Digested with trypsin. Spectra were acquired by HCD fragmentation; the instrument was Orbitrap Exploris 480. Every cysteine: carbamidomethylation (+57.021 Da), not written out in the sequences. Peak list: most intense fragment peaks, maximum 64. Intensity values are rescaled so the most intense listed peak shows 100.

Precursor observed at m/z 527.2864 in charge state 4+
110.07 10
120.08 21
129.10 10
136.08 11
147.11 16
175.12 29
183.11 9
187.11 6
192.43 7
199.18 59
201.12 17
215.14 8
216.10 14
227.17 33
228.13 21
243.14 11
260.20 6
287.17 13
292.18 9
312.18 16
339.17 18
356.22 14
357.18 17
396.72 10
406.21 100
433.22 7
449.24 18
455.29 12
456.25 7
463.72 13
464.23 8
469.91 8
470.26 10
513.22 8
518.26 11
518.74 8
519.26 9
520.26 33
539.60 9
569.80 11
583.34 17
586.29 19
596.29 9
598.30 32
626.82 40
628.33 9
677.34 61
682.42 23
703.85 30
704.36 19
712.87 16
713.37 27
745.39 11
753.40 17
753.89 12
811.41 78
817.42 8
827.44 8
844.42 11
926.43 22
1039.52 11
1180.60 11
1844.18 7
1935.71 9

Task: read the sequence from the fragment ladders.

In neutral form, the 4+ precursor at m/z 527.2864 has a mass of 2105.116 Da.

y series, read from the C-terminus, starting from water plus a proton (19.018):
y1 175.12: +156.10 = R
y2 312.18: +137.06 = H
y3 449.24: +137.06 = H
y4 586.29: +137.05 = H
y6 811.41: +225.12 = possibly P + Q (order not shown)
y7 926.43: +115.02 = D
y8 1039.52: +113.09 = L/I
Mass difference, last y ion to MH+: 1066.60 = a stretch of undetermined residues

b-ion series, N-terminus onward, starting at 1.007 (a proton):
b2 227.17: +226.16 = possibly L/I + L/I
b3 356.22: +129.05 = E
b4 455.29: +99.07 = V
b5 583.34: +128.05 = Q
b6 682.42: +99.08 = V

From b 682.42, y 1039.52 and the neutral mass: 385.19 = a stretch of undetermined residues

Partial sequence: [226.16]EVQV[385.19]LD[225.12]HHHR. L = Leu or Ile.

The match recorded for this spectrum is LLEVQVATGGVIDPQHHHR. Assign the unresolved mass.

- LL: calculated 226.168, observed 226.16
- ATGGV: calculated 385.196, observed 385.19
- PQ: calculated 225.111, observed 225.12
Calculated mass 2105.113 Da; observed 2105.116 Da.

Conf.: almost certain
Ions assigned: 110.07 immonium H, 175.12 y1, 199.18 a2, 215.14 internal-LE-CO, 216.10 internal-TGG, 227.17 b2, 228.13 internal-VQ, 243.14 internal-LE, 312.18 y2, 339.17 internal-EVQ-H2O, 356.22 b3, 357.18 internal-EVQ, 406.21 y6²⁺, 449.24 y3, 455.29 b4, 456.25 internal-EVQV, 463.72 y7²⁺, 520.26 y8²⁺, 569.80 y9²⁺, 583.34 b5, 586.29 y4, 598.30 y10²⁺, 626.82 y11²⁺, 677.34 y12²⁺, 682.42 b6, 703.85 y13-H2O²⁺, 712.87 y13²⁺, 713.37 y13²⁺ isotope, 753.40 y14-H2O²⁺, 753.89 y14-NH3²⁺, 811.41 y6, 817.42 y15-H2O²⁺, 926.43 y7, 1039.52 y8